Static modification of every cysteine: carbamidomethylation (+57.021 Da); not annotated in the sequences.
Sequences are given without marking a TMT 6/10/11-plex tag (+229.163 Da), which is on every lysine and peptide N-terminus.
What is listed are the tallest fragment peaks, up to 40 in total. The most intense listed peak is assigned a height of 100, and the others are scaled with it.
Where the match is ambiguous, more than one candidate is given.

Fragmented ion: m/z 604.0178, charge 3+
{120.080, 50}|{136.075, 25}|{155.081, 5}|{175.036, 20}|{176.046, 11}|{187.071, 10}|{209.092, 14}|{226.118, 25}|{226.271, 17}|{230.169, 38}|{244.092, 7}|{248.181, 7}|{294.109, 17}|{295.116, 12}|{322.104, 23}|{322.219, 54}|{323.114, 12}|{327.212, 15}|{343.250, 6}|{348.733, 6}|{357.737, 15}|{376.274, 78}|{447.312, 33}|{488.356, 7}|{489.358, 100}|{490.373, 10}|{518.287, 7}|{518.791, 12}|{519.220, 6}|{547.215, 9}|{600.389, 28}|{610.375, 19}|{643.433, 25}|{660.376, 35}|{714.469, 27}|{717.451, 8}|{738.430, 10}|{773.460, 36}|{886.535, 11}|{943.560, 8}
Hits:
1. LTSELLGEGAYAK: confident, 99%
Mods: only the fixed ones
Elemental formula: C76[13C]8H138N16[15N]2O25
Calculated mass: 1809.0290 Da
Precursor error: +1.4 ppm
Matched intensity: 36%
Bond coverage: 9 of 12
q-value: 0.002
Protein match: MAP kinase-interacting serine/threonine-protein kinase 1 (MKNK1, Q9BUB5)
Organism: Homo sapiens
What each peak is: {"y1": 376.274, "intact tag": 230.169, "b5": 773.460, "b4": 660.376, "y2": 447.312, "imm. Y": 136.075, "y3": 610.375, "b6": 886.535, "y5": 738.430, "b7": 943.560, "GEG internal": 244.092, "b1": 343.250}

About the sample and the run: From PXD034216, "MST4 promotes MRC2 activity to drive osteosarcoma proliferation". Species of origin: Homo sapiens. Recorded for this sample: strain: SaOS-2; material: osteosarcoma cells; tmt mix: MST4 overexpression and empty vector control, three replicates each. Peptides were produced with trypsin as the protease. Data were collected with HCD fragmentation on Orbitrap Fusion.